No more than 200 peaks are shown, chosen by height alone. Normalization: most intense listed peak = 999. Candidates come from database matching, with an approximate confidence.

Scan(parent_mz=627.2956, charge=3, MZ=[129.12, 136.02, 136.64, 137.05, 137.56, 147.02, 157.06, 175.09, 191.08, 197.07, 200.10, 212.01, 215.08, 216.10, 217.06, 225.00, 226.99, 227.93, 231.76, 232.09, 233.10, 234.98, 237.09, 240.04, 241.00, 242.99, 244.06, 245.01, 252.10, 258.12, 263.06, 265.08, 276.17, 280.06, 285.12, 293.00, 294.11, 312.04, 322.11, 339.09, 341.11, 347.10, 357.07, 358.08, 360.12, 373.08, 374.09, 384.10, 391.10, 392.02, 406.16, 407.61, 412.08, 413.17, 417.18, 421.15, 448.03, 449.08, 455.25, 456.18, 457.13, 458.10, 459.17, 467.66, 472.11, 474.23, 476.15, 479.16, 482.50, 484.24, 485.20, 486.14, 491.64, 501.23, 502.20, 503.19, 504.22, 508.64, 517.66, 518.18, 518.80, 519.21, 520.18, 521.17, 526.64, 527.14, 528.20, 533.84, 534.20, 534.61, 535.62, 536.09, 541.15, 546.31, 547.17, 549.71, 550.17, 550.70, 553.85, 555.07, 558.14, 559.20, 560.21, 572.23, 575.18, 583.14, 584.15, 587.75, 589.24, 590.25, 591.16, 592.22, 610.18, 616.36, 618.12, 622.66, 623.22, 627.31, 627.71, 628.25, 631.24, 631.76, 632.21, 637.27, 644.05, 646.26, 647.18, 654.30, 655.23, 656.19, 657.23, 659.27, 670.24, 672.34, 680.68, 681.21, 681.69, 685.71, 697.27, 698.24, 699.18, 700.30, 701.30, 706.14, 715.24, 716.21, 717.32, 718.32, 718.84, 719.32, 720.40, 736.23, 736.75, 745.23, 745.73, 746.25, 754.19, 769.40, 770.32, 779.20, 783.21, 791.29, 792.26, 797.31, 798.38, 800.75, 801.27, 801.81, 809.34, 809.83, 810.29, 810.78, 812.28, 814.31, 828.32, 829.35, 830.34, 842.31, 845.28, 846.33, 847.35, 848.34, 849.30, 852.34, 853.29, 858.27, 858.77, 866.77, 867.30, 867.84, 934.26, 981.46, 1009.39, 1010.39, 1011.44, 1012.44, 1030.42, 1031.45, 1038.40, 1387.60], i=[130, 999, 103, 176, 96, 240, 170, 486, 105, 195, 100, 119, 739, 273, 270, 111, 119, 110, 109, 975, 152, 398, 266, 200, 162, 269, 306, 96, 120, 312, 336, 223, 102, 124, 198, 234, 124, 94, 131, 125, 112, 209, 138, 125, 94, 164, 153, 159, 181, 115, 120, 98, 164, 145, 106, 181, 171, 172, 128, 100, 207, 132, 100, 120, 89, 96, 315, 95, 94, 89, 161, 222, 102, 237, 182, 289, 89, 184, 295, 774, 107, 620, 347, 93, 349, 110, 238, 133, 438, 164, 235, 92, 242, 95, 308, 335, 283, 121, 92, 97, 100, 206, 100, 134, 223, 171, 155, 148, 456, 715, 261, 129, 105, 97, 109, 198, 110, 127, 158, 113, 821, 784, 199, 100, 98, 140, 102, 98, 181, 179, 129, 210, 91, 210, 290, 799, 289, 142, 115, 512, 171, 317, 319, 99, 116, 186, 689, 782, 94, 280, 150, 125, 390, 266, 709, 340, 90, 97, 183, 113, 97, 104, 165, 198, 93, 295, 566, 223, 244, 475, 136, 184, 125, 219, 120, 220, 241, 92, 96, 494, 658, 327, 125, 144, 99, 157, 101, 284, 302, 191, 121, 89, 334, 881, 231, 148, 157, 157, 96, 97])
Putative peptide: FDQEVYFHVPDRDGR (prob. 99%)
Formula: C84H118N24O26
Calculated mass: 1878.8649 Da
Precursor error: +0.0 ppm
From protein: Vesicle-fusing ATPase (Tery_2337, Q112L7)
Protein positions: 264-278
Neutral mass: 1878.865 Da
Peaks accounted for: 136.02: imm(Y); 175.09: y(1); 232.09: y(2); 234.98: a(2); 263.06: b(2); 347.10: y(3); 391.10: b(3); 476.15: y(8)^2; 503.19: y(4) or b(4)-17; 533.84: b(8)^2; 549.71: y(9)^2; 631.24: y(10)^2; 681.21: y(11)^2; 715.24: y(6); 745.73: y(12)^2; 809.83: y(13)^2; 814.31: y(7); 867.30: y(14)^2

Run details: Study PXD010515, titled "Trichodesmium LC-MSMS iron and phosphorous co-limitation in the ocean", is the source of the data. The material is from Trichodesmium erythraeum IMS101. Experimental condition: strain: IMS101. Enzyme: trypsin. Mass spectrometer used: Orbitrap Fusion. Fragments were measured at unit resolution, so match them within 0.5 m/z.